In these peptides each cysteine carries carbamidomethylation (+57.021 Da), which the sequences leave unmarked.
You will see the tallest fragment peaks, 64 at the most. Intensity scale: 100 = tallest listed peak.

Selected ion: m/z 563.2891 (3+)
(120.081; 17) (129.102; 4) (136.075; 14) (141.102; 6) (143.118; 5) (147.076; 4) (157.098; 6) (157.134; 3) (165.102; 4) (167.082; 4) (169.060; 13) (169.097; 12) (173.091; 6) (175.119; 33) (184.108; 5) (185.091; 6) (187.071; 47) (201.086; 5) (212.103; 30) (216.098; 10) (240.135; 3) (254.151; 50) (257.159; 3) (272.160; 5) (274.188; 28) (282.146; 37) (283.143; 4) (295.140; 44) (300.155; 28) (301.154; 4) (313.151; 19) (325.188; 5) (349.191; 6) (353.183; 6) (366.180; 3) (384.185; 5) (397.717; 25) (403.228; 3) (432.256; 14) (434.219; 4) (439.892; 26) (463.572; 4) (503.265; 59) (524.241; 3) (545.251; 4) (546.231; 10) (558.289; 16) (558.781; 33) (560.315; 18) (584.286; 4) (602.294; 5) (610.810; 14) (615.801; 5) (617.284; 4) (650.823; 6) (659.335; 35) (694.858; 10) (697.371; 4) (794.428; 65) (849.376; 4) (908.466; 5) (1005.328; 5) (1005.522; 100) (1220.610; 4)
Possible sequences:
- EGIAPSQPNPHQSGLR (prob. 99%)
Modified residues: none
Calculated monoisotopic mass: 1686.8438 Da
Error: +1.0 ppm
Intensity explained: 76%
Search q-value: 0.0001
Protein match: DUF4178 domain-containing protein (MXAN_1181, Q1DD33)
Explained peaks: 175.119: y1 | 432.256: y4 | 560.315: y5 | 697.371: y6 | 349.191: y6^2 | 794.428: y7 | 397.717: y7^2 | 908.466: y8 | 1005.522: y9 | 503.265: y9^2 | 1220.610: y11 | 610.810: y11^2 | 659.335: y12^2 | 694.858: y13^2 | 463.572: y13^3 | 187.071: b2 | 300.155: b3 | 558.289: y10-H2O^2 | 558.781: y10-NH3^2 | 602.294: y11-NH3^2 | 650.823: y12-NH3^2 | 169.060: b2-H2O | 282.146: b3-H2O | 353.183: b4-H2O | 272.160: a3 | 141.102: internal AP-CO | 157.098: internal PS-CO | 167.082: internal PS-H2O | 169.097: internal AP | 184.108: internal PN-CO | 185.091: internal PS | 212.103: internal PN | 216.098: internal SQ | 295.140: internal PSQ-H2O | 313.151: internal PSQ | 384.185: internal APSQ

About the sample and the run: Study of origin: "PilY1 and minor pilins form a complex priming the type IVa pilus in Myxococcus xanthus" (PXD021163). The sample was obtained from Myxococcus xanthus DK 1622. Experimental condition: strain: DK1622 derivative. The protease used was trypsin. Instrument used: Q Exactive.